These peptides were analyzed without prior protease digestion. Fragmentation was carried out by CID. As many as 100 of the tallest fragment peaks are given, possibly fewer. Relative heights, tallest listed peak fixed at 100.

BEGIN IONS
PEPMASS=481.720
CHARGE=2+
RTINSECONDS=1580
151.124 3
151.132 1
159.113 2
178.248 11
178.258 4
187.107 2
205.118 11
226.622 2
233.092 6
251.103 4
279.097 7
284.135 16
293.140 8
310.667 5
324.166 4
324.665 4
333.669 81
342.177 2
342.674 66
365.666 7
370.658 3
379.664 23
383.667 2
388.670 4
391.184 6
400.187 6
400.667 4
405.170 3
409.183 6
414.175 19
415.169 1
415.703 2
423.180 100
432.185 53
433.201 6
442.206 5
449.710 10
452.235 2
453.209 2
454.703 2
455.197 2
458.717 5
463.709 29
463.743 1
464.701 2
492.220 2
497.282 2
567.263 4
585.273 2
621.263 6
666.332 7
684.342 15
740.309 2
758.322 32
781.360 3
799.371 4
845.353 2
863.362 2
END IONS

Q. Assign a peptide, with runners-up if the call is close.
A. YDGREHSV
Assignment confidence: high, 98%

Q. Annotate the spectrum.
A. [(187.11, "y2-H2O"), (205.12, "y2"), (251.10, "a2"), (279.10, "b2"), (324.17, "y3-H2O"), (333.67, "y6-H2O(2+)"), (342.18, "y3"), (342.67, "y6(2+)"), (370.66, "b6-H2O(2+)"), (379.66, "b6(2+)"), (391.18, "y7-H2O(2+)"), (400.19, "y7(2+)"), (414.18, "b7-H2O(2+)"), (423.18, "b7(2+)"), (453.21, "y4-H2O"), (492.22, "b4"), (621.26, "b5"), (666.33, "y6-H2O"), (684.34, "y6"), (740.31, "b6-H2O"), (758.32, "b6"), (781.36, "y7-H2O"), (799.37, "y7"), (845.35, "b7")]

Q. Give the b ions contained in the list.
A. b2, b4, b5, b6 and b7.

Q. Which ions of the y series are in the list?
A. y2, y3, y6 and y7.